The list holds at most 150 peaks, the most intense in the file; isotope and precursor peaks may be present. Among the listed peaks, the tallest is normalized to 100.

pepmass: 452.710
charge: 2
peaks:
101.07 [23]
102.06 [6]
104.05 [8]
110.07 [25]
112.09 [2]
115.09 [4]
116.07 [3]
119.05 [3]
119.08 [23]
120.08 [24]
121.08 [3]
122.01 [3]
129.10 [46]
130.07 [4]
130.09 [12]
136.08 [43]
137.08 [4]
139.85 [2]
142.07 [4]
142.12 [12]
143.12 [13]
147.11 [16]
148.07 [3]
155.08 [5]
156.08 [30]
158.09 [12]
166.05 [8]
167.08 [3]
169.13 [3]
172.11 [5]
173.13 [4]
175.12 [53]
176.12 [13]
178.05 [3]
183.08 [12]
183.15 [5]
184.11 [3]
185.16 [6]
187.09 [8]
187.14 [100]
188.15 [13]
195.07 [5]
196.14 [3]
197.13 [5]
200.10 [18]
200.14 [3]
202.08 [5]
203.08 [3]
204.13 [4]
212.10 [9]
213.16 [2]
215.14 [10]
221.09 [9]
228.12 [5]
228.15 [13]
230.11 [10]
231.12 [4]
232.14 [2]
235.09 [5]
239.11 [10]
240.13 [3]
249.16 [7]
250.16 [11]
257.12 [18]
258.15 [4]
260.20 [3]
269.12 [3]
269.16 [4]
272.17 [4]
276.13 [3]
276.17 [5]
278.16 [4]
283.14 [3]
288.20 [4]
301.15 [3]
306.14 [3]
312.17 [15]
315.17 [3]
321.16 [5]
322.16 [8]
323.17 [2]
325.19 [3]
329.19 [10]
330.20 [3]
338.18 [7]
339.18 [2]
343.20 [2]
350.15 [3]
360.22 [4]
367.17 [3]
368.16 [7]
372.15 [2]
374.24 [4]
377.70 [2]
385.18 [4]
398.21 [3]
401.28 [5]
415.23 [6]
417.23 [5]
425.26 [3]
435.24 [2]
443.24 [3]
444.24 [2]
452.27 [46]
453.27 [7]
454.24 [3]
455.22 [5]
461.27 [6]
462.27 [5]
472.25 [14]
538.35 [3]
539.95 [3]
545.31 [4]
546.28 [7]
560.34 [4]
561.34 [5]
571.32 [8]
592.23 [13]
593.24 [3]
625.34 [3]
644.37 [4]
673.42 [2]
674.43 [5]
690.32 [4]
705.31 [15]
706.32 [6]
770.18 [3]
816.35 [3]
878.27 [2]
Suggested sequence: AQLC[Methylthio]NPGR, probability 99%
Modified residues: methylthio (MMTS) blocking on C4
Calculated monoisotopic mass: 903.4055 Da
Matched intensity: 20%
Bonds covered: 6 of 7
From protein: Optic atrophy 3 protein (OPA3, Q9H6K4)
Residues: 161-168
Protein's organism: Homo sapiens
Measured neutral mass: 903.405 Da
Annotated peaks: 101.07 [immonium Q]; 112.09 [immonium R-NH3]; 158.09 [y1-NH3]; 172.11 [a2]; 175.12 [y1]; 176.12 [y1 M+1]; 183.08 [b2-NH3]; 200.10 [b2]; 232.14 [y2]; 312.17 [y3-NH3]; 329.19 [y3]; 330.20 [y3 M+1]; 443.24 [y4]; 592.23 [y5]; 593.24 [y5 M+1]; 705.31 [y6]; 706.32 [y6 M+1]; 816.35 [y7-NH3]

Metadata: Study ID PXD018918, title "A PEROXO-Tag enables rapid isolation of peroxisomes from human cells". The sample comes from Homo sapiens. The sample: strain: HEK293T; material: whole-cell lysate; extract: none (whole-cell digest); pool: Control-PEROXO and HA-PEROXO cells combined, high pH fractionated. Proteolytic enzyme: trypsin. Mass spectrometer: Q Exactive HF-X.